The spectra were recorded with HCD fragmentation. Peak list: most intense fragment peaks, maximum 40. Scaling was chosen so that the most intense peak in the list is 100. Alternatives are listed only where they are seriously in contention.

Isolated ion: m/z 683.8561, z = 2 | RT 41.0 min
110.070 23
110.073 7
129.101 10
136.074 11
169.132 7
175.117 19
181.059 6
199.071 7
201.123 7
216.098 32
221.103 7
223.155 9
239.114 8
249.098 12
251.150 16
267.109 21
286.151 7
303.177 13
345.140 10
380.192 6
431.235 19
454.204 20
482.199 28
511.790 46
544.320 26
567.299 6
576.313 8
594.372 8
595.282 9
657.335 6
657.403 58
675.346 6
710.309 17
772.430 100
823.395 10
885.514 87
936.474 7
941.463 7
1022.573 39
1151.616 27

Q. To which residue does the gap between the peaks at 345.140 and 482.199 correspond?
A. gap=137.059; residue=histidine (H); residue mass=137.059

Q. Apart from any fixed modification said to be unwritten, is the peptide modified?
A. Nope.

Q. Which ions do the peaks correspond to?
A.
  175.117 y1
  303.177 y2
  431.235 y3
  544.320 y4
  657.403 y5
  772.430 y6
  885.514 y7
  1022.573 y8
  511.790 y8++
  1151.616 y9
  576.313 y9++
  216.098 b2
  345.140 b3
  482.199 b4
  595.282 b5
  710.309 b6
  823.395 b7
  936.474 b8
  286.151 y2-NH3
  199.071 b2-NH3
  454.204 a4
  675.346 prec-NH3++
  223.155 internal HL-CO
  239.114 internal EH-CO
  249.098 internal EH-H2O
  251.150 internal HL
  267.109 internal EH
  380.192 internal EHL
  110.070 Imm-H

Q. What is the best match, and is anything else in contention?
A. SQEHLDLLQQR
Chance of being right: 99%

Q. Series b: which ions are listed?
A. b2, b3, b4, b5, b6, b7 and b8.

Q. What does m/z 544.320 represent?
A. The peak at m/z 544.320 is the ion y4, which here means the last 4 residues (LQQR), charge 1+.